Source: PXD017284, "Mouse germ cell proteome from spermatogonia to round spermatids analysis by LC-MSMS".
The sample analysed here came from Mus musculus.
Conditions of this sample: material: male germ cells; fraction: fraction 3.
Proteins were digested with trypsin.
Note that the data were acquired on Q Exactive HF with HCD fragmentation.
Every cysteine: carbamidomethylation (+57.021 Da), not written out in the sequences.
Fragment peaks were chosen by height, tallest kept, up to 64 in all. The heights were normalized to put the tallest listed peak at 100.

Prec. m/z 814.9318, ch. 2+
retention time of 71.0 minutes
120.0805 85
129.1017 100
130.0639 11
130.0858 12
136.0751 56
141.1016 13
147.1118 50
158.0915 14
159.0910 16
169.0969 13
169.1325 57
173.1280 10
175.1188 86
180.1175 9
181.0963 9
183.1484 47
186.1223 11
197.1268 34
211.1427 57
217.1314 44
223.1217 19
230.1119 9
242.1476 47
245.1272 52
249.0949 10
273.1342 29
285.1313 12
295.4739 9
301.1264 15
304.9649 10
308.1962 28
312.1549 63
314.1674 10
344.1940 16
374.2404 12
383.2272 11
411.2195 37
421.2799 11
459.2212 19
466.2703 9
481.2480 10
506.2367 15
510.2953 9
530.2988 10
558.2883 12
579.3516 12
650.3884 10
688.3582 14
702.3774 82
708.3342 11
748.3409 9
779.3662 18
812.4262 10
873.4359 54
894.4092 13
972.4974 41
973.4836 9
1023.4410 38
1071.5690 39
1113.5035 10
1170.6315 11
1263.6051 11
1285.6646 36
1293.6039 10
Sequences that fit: {"FPVDVVVNAANENLK": "firm"}
Modifications: none
Elemental formula: C73H117N19O23
Intensity explained: 43%
Cleavages seen: 9 of 14
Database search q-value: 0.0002
Protein: Protein mono-ADP-ribosyltransferase PARP14 (Parp14, Q2EMV9)
Location: 825-839
Taxon: Mus musculus
Stretches of unproven order: F1-P2, N8-A9, A10-E12, N13-L14
Labelled peaks:
mz,ion
147.1118,y1+
374.2404,y3+
688.3582,y6+
873.4359,y8+
972.4974,y9+
1071.5690,y10+
1170.6315,y11+
1285.6646,y12+
245.1272,b2+
344.1940,b3+
459.2212,b4+
558.2883,b5+
129.1017,y1-H2O+
130.0858,y1-NH3+
217.1314,a2+
312.1549,int(PVD)
314.1674,int(VDV)
411.2195,int(PVDV)
120.0805,immonium F